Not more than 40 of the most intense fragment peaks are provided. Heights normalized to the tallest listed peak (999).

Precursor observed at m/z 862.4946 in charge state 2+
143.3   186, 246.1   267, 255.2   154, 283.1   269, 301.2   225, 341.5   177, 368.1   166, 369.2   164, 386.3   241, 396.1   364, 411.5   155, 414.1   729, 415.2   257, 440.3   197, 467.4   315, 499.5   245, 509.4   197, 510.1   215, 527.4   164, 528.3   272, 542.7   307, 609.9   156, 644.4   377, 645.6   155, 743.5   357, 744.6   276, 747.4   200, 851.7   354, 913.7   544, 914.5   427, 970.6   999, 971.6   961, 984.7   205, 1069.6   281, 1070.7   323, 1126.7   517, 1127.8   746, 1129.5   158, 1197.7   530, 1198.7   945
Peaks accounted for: y2 = 246.1; b4-H2O = 283.1; b4 = 301.2; a5 = 386.3; b5-H2O = 396.1; b5 = 414.1; b5 M+1 = 415.2; a6 = 499.5; b6-H2O = 509.4; b6 = 527.4; y6 = 644.4; y6 M+1 = 645.6; y7 = 743.5; y9 = 913.7; y10 = 970.6; y11 = 1069.6; y12 = 1126.7; y13 = 1197.7
Top hit: AGTALIAGVGGIVGNNLAR
Match confidence: near certain
Mods: none | Elemental formula: C74H130N24O23 | Calculated mass: 1722.9741 Da | Backbone bonds with an ion: 10 of 18 | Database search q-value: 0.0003 | Precursor neutral mass: 1722.975 Da

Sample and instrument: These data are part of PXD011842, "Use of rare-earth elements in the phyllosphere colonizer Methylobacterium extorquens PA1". Sample source (organism): Methylorubrum extorquens PA1. The sample: strain: PA1; material: bacterial cells. Proteins were subjected to digestion with trypsin. The instrument in this experiment was Orbitrap Fusion; ions were fragmented by HCD. The fragment scans are low resolution (about ±0.5 m/z).